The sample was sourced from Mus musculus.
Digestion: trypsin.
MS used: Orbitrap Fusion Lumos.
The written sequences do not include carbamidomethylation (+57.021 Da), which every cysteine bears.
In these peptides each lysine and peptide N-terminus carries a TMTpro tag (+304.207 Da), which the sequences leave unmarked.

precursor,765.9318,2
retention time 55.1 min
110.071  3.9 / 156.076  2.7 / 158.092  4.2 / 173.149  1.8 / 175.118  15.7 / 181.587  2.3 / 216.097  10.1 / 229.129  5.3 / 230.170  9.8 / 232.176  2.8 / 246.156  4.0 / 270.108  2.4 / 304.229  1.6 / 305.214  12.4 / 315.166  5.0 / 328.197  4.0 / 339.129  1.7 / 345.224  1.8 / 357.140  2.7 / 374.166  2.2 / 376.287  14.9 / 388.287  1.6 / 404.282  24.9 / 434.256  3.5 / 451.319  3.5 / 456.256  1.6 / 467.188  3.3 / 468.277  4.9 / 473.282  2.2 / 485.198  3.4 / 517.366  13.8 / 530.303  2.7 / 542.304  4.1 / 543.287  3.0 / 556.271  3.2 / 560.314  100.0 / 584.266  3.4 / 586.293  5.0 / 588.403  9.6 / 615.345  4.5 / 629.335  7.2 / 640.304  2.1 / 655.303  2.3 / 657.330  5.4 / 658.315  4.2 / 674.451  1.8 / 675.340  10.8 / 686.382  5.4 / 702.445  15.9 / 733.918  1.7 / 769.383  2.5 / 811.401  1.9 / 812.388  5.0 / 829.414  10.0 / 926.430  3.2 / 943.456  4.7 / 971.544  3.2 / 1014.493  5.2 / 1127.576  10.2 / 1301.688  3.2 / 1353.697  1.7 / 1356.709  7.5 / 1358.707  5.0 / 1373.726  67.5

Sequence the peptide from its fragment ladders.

The uncharged mass of the precursor at m/z 765.9318 (2+) is 1529.849 Da.

y-ion series, C-terminus onward, starting at 19.018 (water plus a proton):
y1 175.118: +156.100 = R
y2 246.156: +71.038 = A
y3 345.224: +99.068 = V
y4 473.282: +128.058 = Q
y5 560.314: +87.032 = S
y6 675.340: +115.026 = tentatively D
y8 829.414: +154.074 = a gap that could be G + P
y9 943.456: +114.042 = N
y10 1014.493: +71.037 = A
y11 1127.576: +113.083 = L/I
Spacing between the final y ion and MH+: 403.28 = V with the terminal +304.21

b series, reading in from the N-terminus, initial value a proton (1.007):
b1 404.282: +403.275 = V with the terminal +304.21
b2 517.366: +113.084 = L/I
b3 588.403: +71.037 = A
b4 702.445: +114.042 = N
b? 971.544: +269.099 = an unread stretch

Combined: VLAN[gap 154.074][gap 115.026]SQVAR. These steps give only the mass of each gap. L is written for L/I.

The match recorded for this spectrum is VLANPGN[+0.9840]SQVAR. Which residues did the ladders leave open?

154.074 = PG (calculated 154.074)
115.026 = N[+0.9840] (calculated 115.027)
Total: 1529.849 Da calculated, 1529.849 Da from the precursor.

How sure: high, 99%
Annotation: 175.118 y1, 246.156 y2, 345.224 y3, 473.282 y4, 560.314 y5, 675.340 y6, 829.414 y8, 943.456 y9, 1014.493 y10, 1127.576 y11, 404.282 b1, 517.366 b2, 588.403 b3, 702.445 b4, 971.544 b7, 158.092 y1-NH3, 229.129 y2-NH3, 328.197 y3-NH3, 456.256 y4-NH3, 542.304 y5-H2O, 543.287 y5-NH3, 657.330 y6-H2O, 658.315 y6-NH3, 811.401 y8-H2O, 812.388 y8-NH3, 926.430 y9-NH3, 376.287 a1, 674.451 a4, 216.097 int. SQ, 270.108 int. PGN[+0.9840], 315.166 int. SQV, 357.140 int. PGN[+0.9840]S, 485.198 int. PGN[+0.9840]SQ, 584.266 int. PGN[+0.9840]SQV, 305.214 whole tag